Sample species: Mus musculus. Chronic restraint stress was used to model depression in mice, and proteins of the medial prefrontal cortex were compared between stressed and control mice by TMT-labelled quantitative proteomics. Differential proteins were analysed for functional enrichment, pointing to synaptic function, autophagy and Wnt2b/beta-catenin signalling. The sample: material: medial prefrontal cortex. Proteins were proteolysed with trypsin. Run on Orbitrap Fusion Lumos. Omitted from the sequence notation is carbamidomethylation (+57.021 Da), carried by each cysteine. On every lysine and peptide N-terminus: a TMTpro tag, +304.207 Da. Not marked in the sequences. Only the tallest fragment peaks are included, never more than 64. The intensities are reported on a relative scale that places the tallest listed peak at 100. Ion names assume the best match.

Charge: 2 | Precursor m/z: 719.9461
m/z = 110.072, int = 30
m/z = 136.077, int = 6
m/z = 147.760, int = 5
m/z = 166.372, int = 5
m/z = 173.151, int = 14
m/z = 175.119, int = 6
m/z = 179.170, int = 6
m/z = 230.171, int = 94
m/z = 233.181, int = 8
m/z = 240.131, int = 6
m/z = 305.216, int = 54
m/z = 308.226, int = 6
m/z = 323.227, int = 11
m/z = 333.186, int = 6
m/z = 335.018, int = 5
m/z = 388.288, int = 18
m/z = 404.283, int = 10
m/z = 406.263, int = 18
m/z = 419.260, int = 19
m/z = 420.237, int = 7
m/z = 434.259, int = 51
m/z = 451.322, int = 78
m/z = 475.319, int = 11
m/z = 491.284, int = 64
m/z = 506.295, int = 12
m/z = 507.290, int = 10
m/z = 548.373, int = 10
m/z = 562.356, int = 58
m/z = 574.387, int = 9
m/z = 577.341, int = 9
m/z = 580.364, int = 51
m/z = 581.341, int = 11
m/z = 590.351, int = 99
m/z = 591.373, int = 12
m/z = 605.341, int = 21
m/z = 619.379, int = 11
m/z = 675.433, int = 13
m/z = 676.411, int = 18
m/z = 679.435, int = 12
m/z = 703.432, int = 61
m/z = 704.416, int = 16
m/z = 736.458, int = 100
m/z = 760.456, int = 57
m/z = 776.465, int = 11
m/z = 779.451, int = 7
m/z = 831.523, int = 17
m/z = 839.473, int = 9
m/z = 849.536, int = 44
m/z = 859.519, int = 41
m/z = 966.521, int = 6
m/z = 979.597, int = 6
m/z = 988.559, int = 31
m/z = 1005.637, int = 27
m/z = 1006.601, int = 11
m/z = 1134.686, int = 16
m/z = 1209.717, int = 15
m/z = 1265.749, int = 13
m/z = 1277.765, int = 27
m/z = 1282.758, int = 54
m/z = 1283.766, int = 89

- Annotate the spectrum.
  - y1, 451.322
- y2, 580.364
- y3, 679.435
- y4, 736.458
- y5, 849.536
- y7, 1005.637
- b1, 434.259
- b2, 491.284
- b3, 590.351
- b4, 703.432
- b5, 760.456
- b6, 859.519
- b7, 988.559
- y5-H2O, 831.523
- a1, 406.263
- a3, 562.356
- cleaved tag, 305.216

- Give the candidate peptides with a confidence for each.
  EGVLGVEK, 99%

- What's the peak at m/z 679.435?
  The signal at m/z 679.435 corresponds to y3, namely the last 3 residues (VEK), charge 1+.